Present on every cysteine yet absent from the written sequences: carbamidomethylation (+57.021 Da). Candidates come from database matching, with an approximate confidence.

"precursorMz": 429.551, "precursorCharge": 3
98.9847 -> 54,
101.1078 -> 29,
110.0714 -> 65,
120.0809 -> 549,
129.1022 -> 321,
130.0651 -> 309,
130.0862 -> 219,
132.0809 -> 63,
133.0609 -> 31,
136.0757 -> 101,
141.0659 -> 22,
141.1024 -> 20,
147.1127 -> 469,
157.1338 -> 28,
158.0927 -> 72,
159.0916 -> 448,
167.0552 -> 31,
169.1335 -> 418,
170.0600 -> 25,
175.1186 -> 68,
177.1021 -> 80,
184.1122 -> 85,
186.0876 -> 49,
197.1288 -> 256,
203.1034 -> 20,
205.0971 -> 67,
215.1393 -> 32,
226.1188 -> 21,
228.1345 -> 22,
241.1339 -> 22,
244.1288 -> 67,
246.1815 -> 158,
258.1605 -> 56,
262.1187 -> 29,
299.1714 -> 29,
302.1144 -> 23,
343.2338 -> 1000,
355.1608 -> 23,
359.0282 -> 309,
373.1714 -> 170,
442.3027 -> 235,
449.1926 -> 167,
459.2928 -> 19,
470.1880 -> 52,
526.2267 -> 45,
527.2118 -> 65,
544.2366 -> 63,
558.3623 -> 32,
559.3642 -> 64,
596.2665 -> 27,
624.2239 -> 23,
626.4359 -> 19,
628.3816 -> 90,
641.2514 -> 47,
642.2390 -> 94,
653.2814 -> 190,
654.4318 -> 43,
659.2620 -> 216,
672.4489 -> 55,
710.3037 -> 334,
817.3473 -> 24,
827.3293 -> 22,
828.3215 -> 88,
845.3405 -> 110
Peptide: KDENGDWVPVK
Estimated confidence: confident, 99%
Intensity explained: 60%
Cleavages seen: 8 of 10
Annotated peaks: 147.1127 y1 | 246.1815 y2 | 343.2338 y3 | 442.3027 y4 | 628.3816 y5 | 244.1288 b2 | 373.1714 b3 | 544.2366 b5 | 659.2620 b6 | 845.3405 b7 | 129.1022 y1-H2O | 130.0862 y1-NH3 | 226.1188 b2-H2O | 355.1608 b3-H2O | 470.1880 b4-NH3 | 526.2267 b5-H2O | 527.2118 b5-NH3 | 641.2514 b6-H2O | 642.2390 b6-NH3 | 827.3293 b7-H2O | 828.3215 b7-NH3 | 101.1078 a1 | 817.3473 a7 | 169.1335 int. VP-CO | 197.1288 int. VP | 302.1144 int. DW | 159.0916 immonium W

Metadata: The specimen is from Schistosoma mansoni. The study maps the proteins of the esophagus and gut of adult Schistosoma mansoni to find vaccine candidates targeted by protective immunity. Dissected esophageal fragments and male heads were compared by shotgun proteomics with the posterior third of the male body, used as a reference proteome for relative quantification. Sample conditions: material: esophageal fragment; time: adult, 45 days after mouse infection. The peptides come from proteins digested with trypsin.